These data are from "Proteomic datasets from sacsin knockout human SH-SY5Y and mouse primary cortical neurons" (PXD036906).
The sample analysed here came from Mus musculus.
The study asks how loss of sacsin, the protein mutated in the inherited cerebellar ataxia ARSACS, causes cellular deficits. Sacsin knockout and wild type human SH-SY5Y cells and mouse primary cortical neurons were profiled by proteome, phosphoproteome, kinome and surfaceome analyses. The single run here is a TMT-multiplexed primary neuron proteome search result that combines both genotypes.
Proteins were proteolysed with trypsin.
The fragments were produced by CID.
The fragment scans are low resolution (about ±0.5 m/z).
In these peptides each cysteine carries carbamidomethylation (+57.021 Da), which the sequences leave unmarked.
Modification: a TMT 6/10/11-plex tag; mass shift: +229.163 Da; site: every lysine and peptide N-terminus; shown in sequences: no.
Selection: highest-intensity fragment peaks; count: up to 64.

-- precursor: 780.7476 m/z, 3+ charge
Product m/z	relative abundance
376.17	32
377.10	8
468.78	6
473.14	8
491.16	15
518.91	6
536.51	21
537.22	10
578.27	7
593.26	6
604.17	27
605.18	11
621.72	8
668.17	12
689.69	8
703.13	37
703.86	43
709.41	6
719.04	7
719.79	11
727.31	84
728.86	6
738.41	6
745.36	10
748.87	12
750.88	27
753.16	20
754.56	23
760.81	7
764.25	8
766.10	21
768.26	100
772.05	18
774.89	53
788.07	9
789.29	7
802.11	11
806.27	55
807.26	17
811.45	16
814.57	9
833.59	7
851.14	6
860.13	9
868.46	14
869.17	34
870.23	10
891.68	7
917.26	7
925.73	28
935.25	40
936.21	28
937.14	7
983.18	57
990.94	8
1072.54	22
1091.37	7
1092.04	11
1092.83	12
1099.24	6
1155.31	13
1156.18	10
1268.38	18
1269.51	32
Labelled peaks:
376.17  y_1
491.16  y_2
604.17  y_3
806.27  y_5
935.25  y_6
1072.54  y_7
593.26  y_8++
621.72  y_9++
990.94  y_16++
1155.31  b_9
578.27  b_9++
1268.38  b_10
768.26  b_12++
811.45  b_13++
869.17  b_14++
983.18  b_16++
473.14  y_2-H2O
537.22  y_12+++ or y_7++
703.13  y_10++ or b_11++
774.89  precursor-H2O+++
377.10  y_1 isotope
605.18  y_3 isotope
807.26  y_5 isotope
936.21  y_6 isotope
1156.18  b_9 isotope
Top candidate: MLTVGGFYGLHESDLDK
How sure: 0.99
Mods: only the fixed ones; Chemical formula: C100[13C]8H168N22[15N]2O31S; Matched intensity: 53%; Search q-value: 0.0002; Precursor neutral mass: 2339.221 Da; Order not fixed by the main ion series: L2-Y8